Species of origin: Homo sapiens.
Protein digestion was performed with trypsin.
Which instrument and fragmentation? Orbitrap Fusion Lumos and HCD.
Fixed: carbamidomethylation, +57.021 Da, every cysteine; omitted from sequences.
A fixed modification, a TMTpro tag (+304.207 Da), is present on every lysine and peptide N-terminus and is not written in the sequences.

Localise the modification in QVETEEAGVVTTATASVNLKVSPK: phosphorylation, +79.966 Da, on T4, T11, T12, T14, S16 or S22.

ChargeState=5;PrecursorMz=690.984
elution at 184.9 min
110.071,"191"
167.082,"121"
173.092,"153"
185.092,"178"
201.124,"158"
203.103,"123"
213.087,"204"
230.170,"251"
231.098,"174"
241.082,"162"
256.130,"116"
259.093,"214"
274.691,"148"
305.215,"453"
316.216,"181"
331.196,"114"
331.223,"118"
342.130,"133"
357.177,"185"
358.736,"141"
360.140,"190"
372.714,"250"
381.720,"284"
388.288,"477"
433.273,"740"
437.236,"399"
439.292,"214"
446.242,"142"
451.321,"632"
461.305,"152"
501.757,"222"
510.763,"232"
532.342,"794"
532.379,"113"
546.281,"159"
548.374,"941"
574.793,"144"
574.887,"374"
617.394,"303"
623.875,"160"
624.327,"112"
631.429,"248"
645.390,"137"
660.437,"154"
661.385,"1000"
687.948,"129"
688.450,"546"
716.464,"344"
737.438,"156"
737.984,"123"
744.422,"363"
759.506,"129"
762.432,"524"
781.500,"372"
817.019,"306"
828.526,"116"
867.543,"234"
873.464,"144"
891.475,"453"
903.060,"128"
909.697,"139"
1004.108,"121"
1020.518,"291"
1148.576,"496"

Judged by y_5(2+) at 623.875 and y_7(2+) at 737.438, the fit is to S22 and not to S16. The assignment to S22 agrees with y_5(2+) at 623.875 and y_7(2+) at 737.438, while the assignment to T14 does not. The observation of y_5(2+) at 623.875 and y_7(2+) at 737.438 is consistent with S22 and inconsistent with T12. QVETEEAGVVTTATASVNLKVS[Phospho]PK, modified at S22.

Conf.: 0.99
Marked peaks: 451.321 y_1; 548.374 y_2; 274.691 y_2(2+); 623.875 y_5(2+); 737.438 y_7(2+); 433.273 b_1; 532.342 b_2; 661.385 b_3; 762.432 b_4; 891.475 b_5; 1020.518 b_6; 1148.576 b_8; 617.394 y_3-H3PO4; 716.464 y_4-H3PO4; 358.736 y_4-H3PO4(2+); 574.887 y_5-H3PO4(2+); 631.429 y_6-H3PO4(2+); 688.450 y_7-H3PO4(2+); 737.984 y_8-H3PO4(2+); 781.500 y_9-H3PO4(2+); 817.019 y_10-H3PO4(2+); 867.543 y_11-H3PO4(2+); 903.060 y_12-H3PO4(2+); 1004.108 y_14-H3PO4(2+); 744.422 b_4-H2O; 873.464 b_5-H2O; 173.092 int. TA; 185.092 int. TT-H2O; 201.124 int. VT; 203.103 int. TT; 213.087 int. ET-H2O; 231.098 int. ET; 241.082 int. EE-H2O; 259.093 int. EE; 342.130 int. ETE-H2O; 357.177 int. EAGV; 360.140 int. ETE; 532.379 int. KV; 660.437 int. NLK; 759.506 int. VNLK; 305.215 intact tag